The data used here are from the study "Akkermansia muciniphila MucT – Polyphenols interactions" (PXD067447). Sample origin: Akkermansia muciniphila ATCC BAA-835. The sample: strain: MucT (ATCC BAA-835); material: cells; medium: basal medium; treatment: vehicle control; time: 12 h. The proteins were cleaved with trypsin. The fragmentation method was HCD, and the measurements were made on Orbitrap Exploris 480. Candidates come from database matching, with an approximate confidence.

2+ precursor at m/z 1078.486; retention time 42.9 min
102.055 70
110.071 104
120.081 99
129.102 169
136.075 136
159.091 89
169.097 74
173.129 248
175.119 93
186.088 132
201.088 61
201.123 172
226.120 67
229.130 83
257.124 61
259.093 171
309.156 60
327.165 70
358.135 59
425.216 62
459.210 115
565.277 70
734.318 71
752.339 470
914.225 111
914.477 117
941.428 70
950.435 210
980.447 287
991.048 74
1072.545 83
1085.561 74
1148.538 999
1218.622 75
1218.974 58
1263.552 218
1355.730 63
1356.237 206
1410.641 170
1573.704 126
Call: AGGAPAGTYFDPAPMPYWMR (90%)
Modified residues: none | Calculated monoisotopic mass: 2154.9656 Da | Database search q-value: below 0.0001 | Protein match: ErfK/YbiS/YcfS/YnhG family protein (Amuc_2111, B2UPP2) | Species: Akkermansia muciniphila
Labelled peaks: immonium F 120.081; immonium Y 136.075; immonium W 159.091; internal-AP 169.097; y1 175.119; b3 186.088; internal-GAP 226.120; a4 229.130; b4 257.124; internal-PAGT 327.165; b6 425.216; b8-H2O 565.277; y16-H2O²⁺ 941.428; y16²⁺ 950.435; y7 980.447; y9 1148.538; y10 1263.552; y11 1410.641; y12 1573.704